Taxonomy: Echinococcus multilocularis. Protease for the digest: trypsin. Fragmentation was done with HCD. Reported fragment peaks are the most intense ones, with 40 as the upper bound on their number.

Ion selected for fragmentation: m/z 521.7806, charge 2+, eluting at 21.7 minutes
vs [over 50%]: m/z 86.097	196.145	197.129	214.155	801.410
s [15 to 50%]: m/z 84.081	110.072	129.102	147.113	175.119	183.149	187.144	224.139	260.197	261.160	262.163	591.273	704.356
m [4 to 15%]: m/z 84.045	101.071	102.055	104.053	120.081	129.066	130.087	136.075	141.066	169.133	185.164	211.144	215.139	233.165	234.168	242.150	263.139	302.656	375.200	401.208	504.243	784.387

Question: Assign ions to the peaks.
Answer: 175.119 -> y(1) +R; 375.200 -> y(3) +AE; 504.243 -> y(4) +E; 591.273 -> y(5) +S; 704.356 -> y(6) +L; 801.410 -> y(7) +P; 401.208 -> y(7)^2; 242.150 -> b(2) +QL; 784.387 -> y(7)-17; 224.139 -> b(2)-18; 101.071 -> a(1); 214.155 -> a(2); 183.149 -> internal LP-28; 211.144 -> internal LP; 84.045 -> Imm-E-18; 86.097 -> Imm-L/I; 102.055 -> Imm-E

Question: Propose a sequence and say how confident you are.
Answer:
1) QLPLSEAER: 99%